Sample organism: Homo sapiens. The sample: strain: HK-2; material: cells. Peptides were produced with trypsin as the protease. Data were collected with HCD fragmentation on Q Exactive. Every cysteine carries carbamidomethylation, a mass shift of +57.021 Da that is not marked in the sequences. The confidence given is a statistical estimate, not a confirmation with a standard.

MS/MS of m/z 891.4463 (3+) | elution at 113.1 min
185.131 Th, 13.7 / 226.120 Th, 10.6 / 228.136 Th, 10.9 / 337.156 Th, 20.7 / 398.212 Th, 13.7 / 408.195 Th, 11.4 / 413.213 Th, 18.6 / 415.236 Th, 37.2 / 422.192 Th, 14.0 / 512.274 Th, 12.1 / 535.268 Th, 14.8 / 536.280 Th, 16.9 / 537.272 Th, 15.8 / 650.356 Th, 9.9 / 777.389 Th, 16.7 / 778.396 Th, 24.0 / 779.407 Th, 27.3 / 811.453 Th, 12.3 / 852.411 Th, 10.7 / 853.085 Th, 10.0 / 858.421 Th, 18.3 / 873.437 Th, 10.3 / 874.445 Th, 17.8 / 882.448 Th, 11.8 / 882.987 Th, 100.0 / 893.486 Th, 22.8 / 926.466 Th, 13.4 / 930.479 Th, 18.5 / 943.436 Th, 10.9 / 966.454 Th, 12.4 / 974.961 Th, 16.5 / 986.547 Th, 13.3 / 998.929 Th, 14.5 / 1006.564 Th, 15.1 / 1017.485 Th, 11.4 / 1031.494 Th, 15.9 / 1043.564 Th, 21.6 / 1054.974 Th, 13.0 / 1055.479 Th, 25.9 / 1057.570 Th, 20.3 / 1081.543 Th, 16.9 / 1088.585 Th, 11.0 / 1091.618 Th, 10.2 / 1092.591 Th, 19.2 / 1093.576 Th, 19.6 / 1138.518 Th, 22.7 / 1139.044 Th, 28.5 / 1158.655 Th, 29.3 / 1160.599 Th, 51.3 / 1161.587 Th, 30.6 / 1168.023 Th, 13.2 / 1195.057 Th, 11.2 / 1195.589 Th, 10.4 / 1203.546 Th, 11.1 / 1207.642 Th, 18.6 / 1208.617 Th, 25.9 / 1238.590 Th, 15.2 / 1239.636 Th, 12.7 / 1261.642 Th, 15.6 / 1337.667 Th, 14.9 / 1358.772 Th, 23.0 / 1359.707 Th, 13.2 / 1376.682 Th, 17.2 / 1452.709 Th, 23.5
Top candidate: VPSIDVLCNEFHTPHDAAFFLSR
Certainty: 90%
PTMs: only the fixed ones; Precursor mass error: +11.9 ppm; Share of listed intensity explained: 17%; Bonds covered: 11 of 22; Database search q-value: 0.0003; Taxon: Homo sapiens; Precursor neutral mass: 2671.317 Da
Interpreted peaks:
811.453,y7
926.466,y8
1160.599,y10
1261.642,y11
974.961,y16^2
1031.494,y17^2
1138.518,y19^2
1195.057,y20^2
1238.590,y21^2
858.421,y22^3
512.274,b5